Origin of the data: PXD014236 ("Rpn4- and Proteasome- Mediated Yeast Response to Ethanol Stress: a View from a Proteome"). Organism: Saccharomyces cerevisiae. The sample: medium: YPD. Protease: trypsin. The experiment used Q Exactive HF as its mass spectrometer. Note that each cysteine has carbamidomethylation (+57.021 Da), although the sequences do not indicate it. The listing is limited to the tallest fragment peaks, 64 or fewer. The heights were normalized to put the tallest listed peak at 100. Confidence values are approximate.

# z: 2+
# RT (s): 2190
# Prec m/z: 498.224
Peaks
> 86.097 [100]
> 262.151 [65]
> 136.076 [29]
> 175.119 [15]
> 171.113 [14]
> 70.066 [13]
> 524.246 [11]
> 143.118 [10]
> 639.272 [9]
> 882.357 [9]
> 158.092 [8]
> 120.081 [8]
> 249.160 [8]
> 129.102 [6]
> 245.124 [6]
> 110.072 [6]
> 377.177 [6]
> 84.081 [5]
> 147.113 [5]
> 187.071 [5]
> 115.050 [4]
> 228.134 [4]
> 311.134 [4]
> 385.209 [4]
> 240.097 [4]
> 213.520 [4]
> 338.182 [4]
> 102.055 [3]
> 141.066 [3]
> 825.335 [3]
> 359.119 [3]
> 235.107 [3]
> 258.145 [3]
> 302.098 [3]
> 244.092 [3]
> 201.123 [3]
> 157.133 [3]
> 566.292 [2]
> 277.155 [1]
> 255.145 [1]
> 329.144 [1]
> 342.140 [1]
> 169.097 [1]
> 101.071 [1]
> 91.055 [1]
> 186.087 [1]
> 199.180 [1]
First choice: LGGEDFDSR
Confidence: 99%
Lower-ranked matches: -
Formula: C41H62N12O17 | Protein match: Heat shock protein SSA4 (SSA4, P22202) | Location: 226-234 | Observed mass: 994.433 Da | Specificity: one end was not made by the enzyme | Order not fixed by the main ion series: none
Peak annotations: 86.097 immonium L/I | 262.151 y2 | 175.119 y1 | 171.113 b2 | 524.246 y4 | 143.118 a2 | 639.272 y5 | 882.357 y8 | 158.092 y1-17 | 120.081 immonium F | 245.124 y2-17 | 377.177 y3 | 187.071 int. GE | 115.050 int. GG | 228.134 b3 | 311.134 y5-18^2+ | 102.055 immonium E | 825.335 y7 | 359.119 int. GGED | 302.098 int. GED | 244.092 int. GGE